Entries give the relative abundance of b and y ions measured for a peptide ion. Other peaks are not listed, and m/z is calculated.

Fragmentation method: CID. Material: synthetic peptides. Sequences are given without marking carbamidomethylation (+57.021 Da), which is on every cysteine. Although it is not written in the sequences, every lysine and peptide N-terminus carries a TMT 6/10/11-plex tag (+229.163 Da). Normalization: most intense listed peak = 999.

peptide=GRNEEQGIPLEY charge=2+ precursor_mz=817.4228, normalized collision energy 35
311.124	30	y2
424.208	10	y3
472.243	30	b6++
500.754	150	b7++
521.261	320	y4
557.336	320	b3
605.823	100	b9++
634.345	40	y5
662.365	280	b10++
686.378	80	b4
726.886	999	b11++
943.479	50	b6
1000.501	80	b7
1113.585	919	b8
1323.722	40	b10

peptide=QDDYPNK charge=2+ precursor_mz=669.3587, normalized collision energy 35
358.229	60	b1
375.721	10	y4++
376.276	70	y1
473.256	240	b2
490.319	40	y2
587.371	320	y3
588.283	999	b3
750.435	829	y4
751.346	450	b4
848.399	30	b5
865.462	180	y5
962.442	40	b6
980.489	100	y6

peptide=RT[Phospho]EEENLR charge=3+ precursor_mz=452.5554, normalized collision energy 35
175.119	380	y1
193.639	170	b1++
284.146	999	b2++
288.203	80	y2
348.668	260	b3++
386.271	50	b1
395.190	60	y6++
402.246	390	y3
413.189	320	b4++
477.710	240	b5++
485.698	190	y7++
531.289	579	y4
534.732	440	b6++
567.285	20	b2
591.274	180	b7++
660.331	330	y5
789.374	589	y6
970.388	10	y7

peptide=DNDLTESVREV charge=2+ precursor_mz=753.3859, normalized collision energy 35
345.197	150	b1
403.230	30	y3
459.240	60	b2
502.298	80	y4
524.269	20	y9++
574.267	999	b3
581.291	20	y10++
589.330	350	y5
630.325	350	b9++
687.351	150	b4
694.846	579	b10++
718.373	90	y6
788.399	100	b5
819.421	90	y7
917.441	310	b6
932.505	929	y8
1004.473	110	b7
1047.532	50	y9
1103.542	60	b8
1161.575	200	y10
1259.643	20	b9

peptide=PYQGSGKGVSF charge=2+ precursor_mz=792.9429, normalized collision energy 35
412.247	10	y6++
455.763	10	y7++
484.274	10	y8++
490.286	110	b2
548.303	20	y9++
588.843	310	b7++
617.353	380	b8++
618.345	310	b3
629.835	30	y10++
666.887	999	b9++
675.366	180	b4
710.403	899	b10++
762.398	899	b5
766.466	100	y5
819.420	50	b6
823.488	100	y6
910.520	70	y7
967.541	310	y8
1095.600	100	y9
1176.678	40	b7
1258.663	50	y10